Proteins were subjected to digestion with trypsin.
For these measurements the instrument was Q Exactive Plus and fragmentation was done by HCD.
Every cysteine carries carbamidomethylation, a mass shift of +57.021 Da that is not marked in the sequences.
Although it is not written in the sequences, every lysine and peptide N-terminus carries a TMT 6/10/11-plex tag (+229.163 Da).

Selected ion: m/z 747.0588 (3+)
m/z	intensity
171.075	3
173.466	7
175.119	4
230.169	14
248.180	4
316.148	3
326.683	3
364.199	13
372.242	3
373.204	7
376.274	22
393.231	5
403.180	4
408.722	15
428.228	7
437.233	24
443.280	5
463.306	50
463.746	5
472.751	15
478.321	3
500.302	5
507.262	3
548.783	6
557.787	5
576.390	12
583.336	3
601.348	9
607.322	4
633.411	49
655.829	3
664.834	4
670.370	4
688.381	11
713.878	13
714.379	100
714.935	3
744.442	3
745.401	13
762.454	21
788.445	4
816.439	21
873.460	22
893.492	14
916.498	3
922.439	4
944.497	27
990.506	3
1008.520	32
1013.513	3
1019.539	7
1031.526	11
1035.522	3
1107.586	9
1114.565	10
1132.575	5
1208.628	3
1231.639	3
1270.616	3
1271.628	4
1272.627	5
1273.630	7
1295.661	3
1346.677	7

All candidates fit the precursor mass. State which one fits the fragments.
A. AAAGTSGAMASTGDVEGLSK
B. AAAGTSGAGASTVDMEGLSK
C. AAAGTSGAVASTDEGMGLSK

B
Matched b and y ion counts: 12 for A, 23 for B and 11 for C.

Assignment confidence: firm
Explained peaks: 376.274 (y1); 463.306 (y2); 576.390 (y3); 633.411 (y4); 762.454 (y5); 893.492 (y6); 1008.520 (y7); 1107.586 (y8); 1208.628 (y9); 1295.661 (y10); 372.242 (b2); 443.280 (b3); 500.302 (b4); 601.348 (b5); 688.381 (b6); 745.401 (b7); 816.439 (b8); 873.460 (b9); 944.497 (b10); 1031.526 (b11); 1132.575 (b12); 1231.639 (b13); 1346.677 (b14); 744.442 (y5-18); 990.506 (y7-18); 583.336 (b5-18); 670.370 (b6-18); 1013.513 (b11-18); 1114.565 (b12-18); 788.445 (a8); 916.498 (a10); 316.148 (internal-TVD); 403.180 (internal-STVD); 230.169 (cleaved tag)